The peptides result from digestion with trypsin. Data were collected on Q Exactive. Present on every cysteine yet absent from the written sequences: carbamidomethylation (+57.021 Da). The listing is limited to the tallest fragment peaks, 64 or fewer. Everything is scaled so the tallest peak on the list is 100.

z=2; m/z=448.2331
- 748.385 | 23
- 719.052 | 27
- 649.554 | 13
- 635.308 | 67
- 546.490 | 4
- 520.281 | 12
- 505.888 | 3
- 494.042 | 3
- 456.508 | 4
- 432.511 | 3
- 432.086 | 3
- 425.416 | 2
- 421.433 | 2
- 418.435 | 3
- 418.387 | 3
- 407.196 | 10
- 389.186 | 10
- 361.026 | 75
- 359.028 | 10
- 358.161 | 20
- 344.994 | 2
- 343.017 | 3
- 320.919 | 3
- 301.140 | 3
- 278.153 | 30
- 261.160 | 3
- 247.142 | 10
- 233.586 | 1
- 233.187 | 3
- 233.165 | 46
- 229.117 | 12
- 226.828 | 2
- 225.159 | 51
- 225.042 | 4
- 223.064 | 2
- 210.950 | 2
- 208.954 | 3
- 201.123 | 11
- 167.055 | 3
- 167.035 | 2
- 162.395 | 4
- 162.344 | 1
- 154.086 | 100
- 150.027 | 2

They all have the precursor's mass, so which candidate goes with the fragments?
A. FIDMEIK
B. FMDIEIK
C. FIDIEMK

The answer is C, FIDIEMK. How many b and y ions does each candidate match? 4 for A, 1 for B and 6 for C.

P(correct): 0.99
Peak labels: 233.17 = a2 | 261.16 = b2 | 278.15 = y2 | 358.16 = int. DIE | 389.19 = y3-H2O | 407.20 = y3 | 520.28 = y4 | 635.31 = y5 | 748.39 = y6